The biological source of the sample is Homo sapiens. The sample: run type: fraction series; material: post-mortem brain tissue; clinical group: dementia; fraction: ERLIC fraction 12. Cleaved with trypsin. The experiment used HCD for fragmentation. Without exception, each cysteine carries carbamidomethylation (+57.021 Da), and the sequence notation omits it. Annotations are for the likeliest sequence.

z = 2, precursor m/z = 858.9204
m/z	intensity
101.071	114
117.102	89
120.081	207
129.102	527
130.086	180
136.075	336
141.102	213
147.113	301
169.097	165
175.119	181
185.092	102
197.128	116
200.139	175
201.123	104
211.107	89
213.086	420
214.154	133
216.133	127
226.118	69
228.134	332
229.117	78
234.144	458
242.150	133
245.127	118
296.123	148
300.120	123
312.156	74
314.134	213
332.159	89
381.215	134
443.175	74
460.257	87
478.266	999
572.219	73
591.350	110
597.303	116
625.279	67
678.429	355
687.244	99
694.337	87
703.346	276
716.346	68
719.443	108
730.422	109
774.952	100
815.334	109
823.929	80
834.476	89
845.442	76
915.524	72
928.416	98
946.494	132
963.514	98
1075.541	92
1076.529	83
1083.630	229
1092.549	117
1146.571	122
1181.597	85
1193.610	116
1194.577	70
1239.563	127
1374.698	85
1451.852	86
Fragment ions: 101.07 imm(Q), 120.08 imm(F), 129.10 y1-H2O, 130.09 y1-NH3, 147.11 y1, 185.09 internal SP, 197.13 a2, 201.12 internal LS, 213.09 internal PD, 216.13 y2-H2O, 234.14 y2, 245.13 internal PF, 296.12 internal PDT-H2O, 300.12 internal SPD, 312.16 b3, 314.13 internal PDT, 332.16 internal PFS, 381.22 y3, 443.18 internal PDTE, 460.26 y4-H2O, 478.27 y4, 572.22 internal PDTEE, 591.35 y5, 597.30 y10++, 625.28 b6, 687.24 internal PDTEED, 694.34 y12-H2O++, 703.35 y12++, 719.44 y6, 834.48 y7, 946.49 y8-NH3, 963.51 y8, 1075.54 y9-NH3, 1092.55 y9, 1193.61 y10, 1239.56 b11
First choice: [-17.0265]-QLSPDTEEDKLPFSK
Conf.: confident
PTMs: cyclisation to pyroglutamate on the N-terminus; Formula: C76H117N17O28; Species: Homo sapiens